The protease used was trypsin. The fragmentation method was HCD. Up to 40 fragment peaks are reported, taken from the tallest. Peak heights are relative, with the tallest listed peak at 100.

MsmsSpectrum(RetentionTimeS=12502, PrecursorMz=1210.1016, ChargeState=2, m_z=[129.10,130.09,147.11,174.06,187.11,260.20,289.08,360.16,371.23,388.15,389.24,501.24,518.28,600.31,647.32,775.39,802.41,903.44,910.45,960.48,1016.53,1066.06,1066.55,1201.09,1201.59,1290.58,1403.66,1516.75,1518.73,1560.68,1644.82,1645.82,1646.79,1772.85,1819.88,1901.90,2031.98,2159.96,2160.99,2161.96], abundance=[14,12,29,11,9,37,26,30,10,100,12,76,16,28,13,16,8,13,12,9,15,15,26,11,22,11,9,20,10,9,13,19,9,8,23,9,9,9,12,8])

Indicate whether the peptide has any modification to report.
Yes, report acetylation on the N-terminus and carbamidomethylation on C8.

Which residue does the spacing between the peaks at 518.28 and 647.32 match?
It works out to 129.04, which fits glutamate (E) (residue mass 129.04).

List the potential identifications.
[+42.0106]-MDVLVSEC[+57.0215]SARLLQQEEEIK
Probability correct: 0.99

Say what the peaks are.
y_1-H2O (129.10), y_1-NH3 (130.09), y_1 (147.11), b_1 (174.06), VS internal (187.11), y_2 (260.20), b_2 (289.08), a_3 (360.16), y_3-H2O (371.23), b_3 (388.15), y_3 (389.24), b_4 (501.24), y_4 (518.28), b_5 (600.31), y_5 (647.32), y_6 (775.39), y_13^2 (802.41), y_7 (903.44), y_15^2 (910.45), y_8 (1016.53), y_18^2 (1066.06), prec-H2O^2 (1201.09), prec-NH3^2 (1201.59), b_11 (1290.58), b_12 (1403.66), b_13 (1516.75), b_15 (1772.85), y_15 (1819.88), b_16 (1901.90)

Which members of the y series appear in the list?
y1, y2, y3, y4, y5, y6, y7, y8, y13, y15 and y18.